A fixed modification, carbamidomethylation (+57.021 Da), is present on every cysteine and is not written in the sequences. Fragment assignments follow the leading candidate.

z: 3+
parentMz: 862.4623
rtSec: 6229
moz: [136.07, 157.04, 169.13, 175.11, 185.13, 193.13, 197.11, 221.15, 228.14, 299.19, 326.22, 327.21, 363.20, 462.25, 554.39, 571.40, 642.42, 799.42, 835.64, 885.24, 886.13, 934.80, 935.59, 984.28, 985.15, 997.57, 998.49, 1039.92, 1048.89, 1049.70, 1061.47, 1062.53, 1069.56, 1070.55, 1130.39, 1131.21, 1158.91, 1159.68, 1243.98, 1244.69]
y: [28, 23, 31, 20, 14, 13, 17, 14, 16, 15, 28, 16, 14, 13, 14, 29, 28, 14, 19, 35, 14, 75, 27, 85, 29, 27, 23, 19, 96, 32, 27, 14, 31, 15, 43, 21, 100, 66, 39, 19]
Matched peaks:
y1 175.11
y4 571.40
y5 642.42
y9 1069.56
y14^2 835.64
y15^2 885.24
y16^2 934.80
y17^2 984.28
y18^2 1048.89
y19^2 1130.39
y20^2 1158.91
y22^2 1243.98
b2 157.04
y4-NH3 554.39
b8-H2O 799.42
a4 299.19
a5 462.25
immonium Y 136.07
y9 13C 1070.55
Peptide: VGLGYEVVVTRLDDEANIAPWLR
Match confidence: 99%
Mods: none | Molecular formula: C117H185N31O35 | Precursor mass error: +0.1 ppm | Intensity explained: 60% | Bonds covered: 13 of 22 | Measured neutral mass: 2584.365 Da | Order taken from the database: T10-D14, E15-I18, P20-L22

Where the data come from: This sample is of Mycolicibacterium smegmatis origin. Experimental condition: material: whole cells; medium: Middlebrook 7H9; time: mid-exponential phase (OD600 0.8); genotype: wild type. The proteins were cleaved with trypsin. What were the spectra measured on? Orbitrap Fusion. Fragments were measured at unit resolution, so match them within 0.5 m/z.